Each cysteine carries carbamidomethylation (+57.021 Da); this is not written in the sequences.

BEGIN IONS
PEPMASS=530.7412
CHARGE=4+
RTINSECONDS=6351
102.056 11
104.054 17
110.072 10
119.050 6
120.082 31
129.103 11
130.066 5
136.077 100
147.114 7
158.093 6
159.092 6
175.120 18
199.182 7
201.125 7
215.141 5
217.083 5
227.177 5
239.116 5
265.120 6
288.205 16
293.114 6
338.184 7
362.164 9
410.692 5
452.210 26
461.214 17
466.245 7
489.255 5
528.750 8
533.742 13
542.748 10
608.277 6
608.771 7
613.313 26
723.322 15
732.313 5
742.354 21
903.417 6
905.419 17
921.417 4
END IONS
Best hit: N[+0.9840]HRDAGAPTYMYEFQYR
Conf.: almost certain, 99%
Alternatives: none in contention
PTMs: deamidation on N1
Calculated mass: 2118.9218 Da
Mass error: +6.6 ppm
Matched intensity: 77%
Backbone bonds with an ion: 10 of 16
Species: Homo sapiens
Observed mass: 2118.936 Da
Order not fixed by the main ion series: N1-A7
Peak labels:
ion	m/z
imm. E	102.056
imm. M	104.054
imm. H	110.072
imm. F	120.082
imm. Y	136.077
y1-NH3+	158.093
y1+	175.120
internal TY	265.120
internal YE	293.114
y2+	338.184
b7++	362.164
b8++	410.692
b9-H2O++	452.210
b9++	461.214
y3+	466.245
b10-H2O++	533.742
b10++	542.748
y4+	613.313
b7+	723.322
y5+	742.354
b9-H2O+	903.417
y6+	905.419
b9+	921.417

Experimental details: Source species: Homo sapiens. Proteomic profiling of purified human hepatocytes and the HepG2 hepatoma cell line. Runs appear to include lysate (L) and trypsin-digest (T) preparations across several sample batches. Recorded for this sample: method: Q Exactive, LC-MS/MS. Proteolysis: trypsin. How were the ions fragmented? By HCD.